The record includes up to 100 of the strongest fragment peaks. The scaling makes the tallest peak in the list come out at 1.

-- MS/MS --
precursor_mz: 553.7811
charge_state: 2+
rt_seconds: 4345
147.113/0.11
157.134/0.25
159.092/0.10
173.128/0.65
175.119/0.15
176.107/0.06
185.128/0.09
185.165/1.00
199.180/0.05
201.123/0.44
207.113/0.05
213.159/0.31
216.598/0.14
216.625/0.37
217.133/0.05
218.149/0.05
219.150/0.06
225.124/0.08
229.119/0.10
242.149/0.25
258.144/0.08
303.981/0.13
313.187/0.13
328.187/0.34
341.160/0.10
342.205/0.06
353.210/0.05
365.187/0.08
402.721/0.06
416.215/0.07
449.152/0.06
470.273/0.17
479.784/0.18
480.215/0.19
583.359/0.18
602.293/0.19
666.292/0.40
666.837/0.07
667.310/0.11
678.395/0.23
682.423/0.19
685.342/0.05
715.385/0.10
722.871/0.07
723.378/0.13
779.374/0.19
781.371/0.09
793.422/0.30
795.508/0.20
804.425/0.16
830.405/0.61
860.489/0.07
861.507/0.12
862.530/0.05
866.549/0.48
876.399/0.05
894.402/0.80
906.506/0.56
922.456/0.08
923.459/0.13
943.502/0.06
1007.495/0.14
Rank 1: VLDLWDM[Oxidation]AK
Estimated probability: 0.99
Other possibilities: n/a
PTMs: oxidation on M7; Calculated monoisotopic mass: 1105.5478 Da; Precursor mass error: -0.1 ppm; Explained intensity: 44%; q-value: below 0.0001; Protein: LDL receptor related protein associated protein 1 (LRPAP1, A0A3Q1MD85); Location: 267-275; Species: Bos taurus; Order not fixed by the main ion series: none
Identified fragments: y1 = 147.113; y2 = 218.149; y3 = 365.187; y4 = 480.215; y5 = 666.292; y6 = 779.374; y7 = 894.402; y8 = 1007.495; b2 = 213.159; b3 = 328.187; y2-NH3 = 201.123; y4-CH4SO = 416.215; y5-CH4SO = 602.293; y7-CH4SO = 830.405; y7-H2O = 876.399; a2 = 185.165; int. LDL = 342.205; int. WDM[Oxidation] = 449.152; W immonium = 159.092
Apparently also in the isolation window: LQALVLPTPR, charge 2, m/z 554.35; its peaks: y1 = 175.119; b2 = 242.149; b3 = 313.187; y4 = 470.273; y5 = 583.359; y6 = 682.423; y7 = 795.508; y8 = 866.549

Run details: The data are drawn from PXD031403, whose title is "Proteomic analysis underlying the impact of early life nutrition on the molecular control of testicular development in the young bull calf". The biological material was derived from Bos taurus. Sample conditions: material: testes parenchyma. The peptides come from proteins digested with trypsin. Acquisition details: instrument Q Exactive, fragmentation HCD.